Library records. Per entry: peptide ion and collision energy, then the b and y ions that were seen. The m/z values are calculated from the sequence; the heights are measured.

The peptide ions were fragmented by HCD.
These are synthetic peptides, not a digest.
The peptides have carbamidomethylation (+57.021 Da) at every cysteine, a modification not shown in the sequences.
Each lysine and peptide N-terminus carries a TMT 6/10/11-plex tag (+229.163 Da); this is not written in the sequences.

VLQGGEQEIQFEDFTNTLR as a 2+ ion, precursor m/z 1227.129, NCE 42
(175.119, 34) <y1>;
(288.203, 10) <y2>;
(329.239, 100) <b1>;
(389.251, 6) <y3>;
(442.323, 42) <b2>;
(503.294, 7) <y4>;
(570.381, 27) <b3>;
(604.341, 5) <y5>;
(627.403, 10) <b4>;
(684.424, 10) <b5>;
(751.410, 51) <y6>;
(813.467, 15) <b6>;
(866.437, 9) <y7>;
(941.525, 10) <b7>;
(995.479, 2) <y8>;
(1070.568, 15) <b8>;
(1142.548, 3) <y9>;
(1183.652, 4) <b9>;
(1270.606, 2) <y10>;
(1311.711, 2) <b10>;
(1383.690, 2) <y11>

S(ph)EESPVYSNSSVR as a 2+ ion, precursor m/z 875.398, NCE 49
(175.119, 100) <y1>;
(274.187, 16) <y2>;
(361.219, 12) <y3>;
(448.251, 28) <y4>;
(526.211, 3) <b2>;
(562.294, 5) <y5>;
(649.326, 6) <y6>;
(655.254, 6) <b3>;
(742.286, 3) <b4>;
(1008.511, 5) <y9>;
(1095.543, 4) <y10>

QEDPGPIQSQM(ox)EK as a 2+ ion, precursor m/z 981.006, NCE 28
(358.229, 6) <b1>;
(376.276, 7) <y1>;
(487.271, 10) <b2>;
(505.318, 2) <y2>;
(602.298, 100) <b3>;
(652.354, 2) <y3>;
(680.361, 4) <y10 2+>;
(756.373, 3) <b5>;
(780.412, 1) <y4>;
(867.444, 3) <y5>;
(966.509, 3) <b7>;
(995.503, 3) <y6>;
(1094.568, 3) <b8>;
(1205.640, 2) <y8>;
(1359.714, 22) <y10>;
(1474.741, 1) <y11>

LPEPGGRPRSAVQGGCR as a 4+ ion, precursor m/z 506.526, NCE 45
(168.078, 2) <y2 2+>;
(175.119, 29) <y1>;
(196.589, 1) <y3 2+>;
(225.100, 2) <y4 2+>;
(335.150, 4) <y2>;
(343.254, 100) <b1>;
(392.171, 4) <y3>;
(397.238, 2) <b9 3+>;
(426.249, 2) <b10 3+>;
(440.307, 5) <b2>;
(449.193, 23) <y4>;
(453.234, 1) <y13 3+>;
(468.777, 2) <b7 2+>;
(485.585, 19) <y14 3+>;
(525.637, 1) <b13 3+>;
(544.275, 10) <y10 2+>;
(560.950, 4) <y16 3+>;
(569.350, 31) <b3>;
(577.251, 16) <y5>;
(650.836, 2) <y12 2+>;
(676.320, 8) <y6>;
(727.873, 8) <y14 2+>;
(747.357, 6) <y7>;
(792.395, 1) <y15 2+>;
(834.389, 9) <y8>;
(840.921, 2) <y16 2+>;
(1087.542, 2) <y10>

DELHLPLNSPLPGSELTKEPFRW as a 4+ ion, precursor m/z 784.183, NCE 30
(345.197, 3) <b1>;
(362.695, 100) <b4 2+>;
(419.237, 49) <b5 2+>;
(467.763, 10) <b6 2+>;
(474.240, 7) <b2>;
(524.305, 19) <b7 2+>;
(559.305, 8) <y12 3+>;
(581.327, 15) <b8 2+>;
(587.324, 22) <b3>;
(605.319, 8) <y4>;
(624.843, 22) <b9 2+>;
(629.351, 2) <y14 3+>;
(653.379, 3) <y8 2+>;
(658.361, 2) <y15 3+>;
(673.369, 3) <b10 2+>;
(696.376, 5) <y16 3+>;
(724.383, 47) <b4>;
(729.911, 10) <b11 2+>;
(761.417, 7) <y10 2+>;
(766.421, 75) <y18 3+>;
(789.927, 3) <y11 2+>;
(804.116, 14) <y19 3+>;
(837.467, 61) <b5>;
(838.454, 78) <y12 2+>;
(894.996, 7) <y13 2+>;
(943.522, 58) <y14 2+>;
(987.038, 22) <y15 2+>;
(1044.060, 32) <y16 2+>;
(1100.602, 8) <y17 2+>;
(1149.128, 39) <y18 2+>;
(1675.901, 2) <y12>